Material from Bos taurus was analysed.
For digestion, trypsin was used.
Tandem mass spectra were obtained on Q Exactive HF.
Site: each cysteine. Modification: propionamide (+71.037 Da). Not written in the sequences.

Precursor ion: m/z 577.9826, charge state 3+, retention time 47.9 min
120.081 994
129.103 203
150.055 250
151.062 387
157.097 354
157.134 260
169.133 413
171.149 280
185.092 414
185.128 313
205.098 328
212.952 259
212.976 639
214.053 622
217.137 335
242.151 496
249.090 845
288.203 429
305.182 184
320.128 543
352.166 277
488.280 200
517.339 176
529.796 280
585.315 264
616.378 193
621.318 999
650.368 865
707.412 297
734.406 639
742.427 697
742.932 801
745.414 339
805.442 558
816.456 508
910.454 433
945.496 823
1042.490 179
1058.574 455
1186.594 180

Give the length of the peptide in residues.
Residue count: 15.

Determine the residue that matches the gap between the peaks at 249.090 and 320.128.
The spacing comes out at 71.038. That corresponds to alanine (A), residue mass 71.037.

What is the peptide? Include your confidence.
TM[Oxidation]AILQIEAEKAELR, probability 99%

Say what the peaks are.
650.368,y11^2
249.090,b2
945.496,y8
742.932,y13^2 M+1
742.427,y13^2
320.128,b3
816.456,y7
1058.574,y9
288.203,y2
185.092,b2-64
745.414,y6
529.796,y9^2
585.315,y10-17^2
488.280,y4
616.378,y5
Probably mixed in: FGFAIGSQTTK (2+), giving b2 205.098, b3 352.166, y6 621.318, y7 734.406, y8 805.442